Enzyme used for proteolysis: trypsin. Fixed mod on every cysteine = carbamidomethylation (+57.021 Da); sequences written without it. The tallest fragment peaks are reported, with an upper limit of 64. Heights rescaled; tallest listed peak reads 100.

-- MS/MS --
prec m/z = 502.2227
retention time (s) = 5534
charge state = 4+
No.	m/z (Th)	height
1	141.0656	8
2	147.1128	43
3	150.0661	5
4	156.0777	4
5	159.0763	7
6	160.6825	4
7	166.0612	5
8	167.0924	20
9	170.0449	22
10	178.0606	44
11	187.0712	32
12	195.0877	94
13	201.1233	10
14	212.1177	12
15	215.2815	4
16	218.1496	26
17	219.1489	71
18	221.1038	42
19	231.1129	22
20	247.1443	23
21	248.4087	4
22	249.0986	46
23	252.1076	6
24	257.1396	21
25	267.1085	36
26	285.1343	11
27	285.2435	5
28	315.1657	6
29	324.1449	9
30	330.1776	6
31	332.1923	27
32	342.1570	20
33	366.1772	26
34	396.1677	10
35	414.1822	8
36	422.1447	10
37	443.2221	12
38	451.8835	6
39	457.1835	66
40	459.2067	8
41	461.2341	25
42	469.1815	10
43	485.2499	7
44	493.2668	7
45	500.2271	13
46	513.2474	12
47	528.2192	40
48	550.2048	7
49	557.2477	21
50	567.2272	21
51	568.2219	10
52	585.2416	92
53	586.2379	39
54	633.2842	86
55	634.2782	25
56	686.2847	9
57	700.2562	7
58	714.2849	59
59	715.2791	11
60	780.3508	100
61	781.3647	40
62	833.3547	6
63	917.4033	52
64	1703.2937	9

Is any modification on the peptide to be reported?
Modifications to report: none.

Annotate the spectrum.
147.1128 y1 +K | 218.1496 y2 +A | 332.1923 y3 +N | 461.2341 y4 +E | 633.2842 y6 +GD | 780.3508 y7 +F | 917.4033 y8 +H | 459.2067 y8(2+) | 195.0877 b2 +GH | 342.1570 b3 +F | 457.1835 b4 +D | 528.2192 b5 +A | 585.2416 b6 +G | 714.2849 b7 +E | 201.1233 y2-17 | 315.1657 y3-17 | 443.2221 y4-18 | 324.1449 b3-18 | 567.2272 b6-18 | 167.0924 a2 | 500.2271 a5 | 557.2477 a6 | 686.2847 a7 | 159.0763 int(DA-28) | 187.0712 int(DA) | 219.1489 int(FV-28) | 247.1443 int(FV) | 249.0986 int(EH-18) | 257.1396 int(HF-28) | 267.1085 int(EH) | 285.1343 int(HF) | 366.1772 int(VEH) | 513.2474 int(FVEH)

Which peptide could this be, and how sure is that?
GHFDAGEFVEHFGDENAK
How sure: high
Not ruled out: n/a